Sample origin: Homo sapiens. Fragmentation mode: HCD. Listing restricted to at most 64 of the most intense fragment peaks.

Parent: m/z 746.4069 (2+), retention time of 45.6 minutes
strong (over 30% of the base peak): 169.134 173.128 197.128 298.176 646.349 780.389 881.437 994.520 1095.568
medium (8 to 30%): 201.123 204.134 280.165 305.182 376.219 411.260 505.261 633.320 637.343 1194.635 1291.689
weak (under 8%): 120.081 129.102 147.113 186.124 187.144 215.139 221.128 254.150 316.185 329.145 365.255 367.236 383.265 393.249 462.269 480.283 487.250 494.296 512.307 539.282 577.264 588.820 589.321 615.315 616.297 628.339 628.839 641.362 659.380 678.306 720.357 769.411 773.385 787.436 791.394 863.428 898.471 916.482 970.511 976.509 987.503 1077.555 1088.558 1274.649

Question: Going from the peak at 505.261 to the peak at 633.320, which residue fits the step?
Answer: The gap equals 128.059 and corresponds to glutamine (Q), which has a residue mass of 128.059.

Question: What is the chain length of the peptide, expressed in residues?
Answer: Number of residues: 14.

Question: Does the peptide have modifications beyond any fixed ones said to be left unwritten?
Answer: None.

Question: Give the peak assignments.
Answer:
ion	m/z
F immonium	120.081
y1-H2O	129.102
y1	147.113
int. PV-CO	169.134
a2	173.128
y2-H2O	186.124
int. TL-CO	187.144
int. PV	197.128
b2	201.123
y2	204.134
int. TL	215.139
b3-H2O	280.165
b3	298.176
y3	305.182
int. TLT	316.185
int. QEA	329.145
y4	376.219
int. IPVT	411.260
b5-H2O	480.283
y5-H2O	487.250
y5	505.261
int. PVTLT	512.307
y10-H2O²⁺	539.282
y11-H2O²⁺	588.820
y11-H2O²⁺ 13C	589.321
y6-H2O	615.315
y6-NH3	616.297
y6	633.320
y12-H2O²⁺	637.343
y12²⁺	646.349
int. PVTLTF	659.380
y7	780.389
y8-H2O	863.428
y8	881.437
y9-H2O	976.509
y9	994.520
y10-H2O	1077.555
y10	1095.568
y11	1194.635
y12	1291.689

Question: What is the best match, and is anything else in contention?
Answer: SIPVTLTFQEATGK
Chance of being right: 99%

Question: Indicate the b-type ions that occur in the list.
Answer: b2 and b3.